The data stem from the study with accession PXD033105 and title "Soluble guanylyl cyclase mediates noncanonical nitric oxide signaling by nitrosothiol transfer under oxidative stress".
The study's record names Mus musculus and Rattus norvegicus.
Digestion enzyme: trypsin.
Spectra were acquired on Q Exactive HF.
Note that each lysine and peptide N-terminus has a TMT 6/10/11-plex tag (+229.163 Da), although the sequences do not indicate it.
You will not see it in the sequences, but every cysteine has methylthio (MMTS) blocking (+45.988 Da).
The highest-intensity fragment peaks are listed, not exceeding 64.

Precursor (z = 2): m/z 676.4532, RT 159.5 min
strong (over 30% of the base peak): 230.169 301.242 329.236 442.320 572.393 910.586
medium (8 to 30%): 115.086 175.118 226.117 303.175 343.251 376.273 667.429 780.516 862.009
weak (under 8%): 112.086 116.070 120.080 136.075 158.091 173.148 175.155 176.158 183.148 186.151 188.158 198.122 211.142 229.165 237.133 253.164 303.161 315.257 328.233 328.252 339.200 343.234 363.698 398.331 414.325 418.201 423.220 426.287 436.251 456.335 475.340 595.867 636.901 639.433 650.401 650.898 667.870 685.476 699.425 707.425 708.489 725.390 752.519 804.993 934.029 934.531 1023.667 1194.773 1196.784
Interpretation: VLPQIPVK
Probability correct: 99%
Other possibilities: none found
Formula: C59[13C]8H116N12[15N]2O14; Precursor error: -6.4 ppm; Share of listed intensity explained: 68%; Cleavages seen: 6 of 7; Observed mass: 1350.892 Da
Annotated peaks: 183.15 = int. LP-28; 198.12 = int. PQ-28; 211.14 = int. LP; 226.12 = int. PQ; 230.17 = cleaved tag; 301.24 = a1; 329.24 = b1; 339.20 = int. LPQ; 376.27 = y1; 414.33 = a2; 436.25 = int. PQIP; 442.32 = b2; 475.34 = y2; 572.39 = y3; 639.43 = a4; 650.40 = b4-17; 667.43 = b4; 685.48 = y4; 752.52 = a5; 780.52 = b5; 910.59 = y6; 1023.67 = y7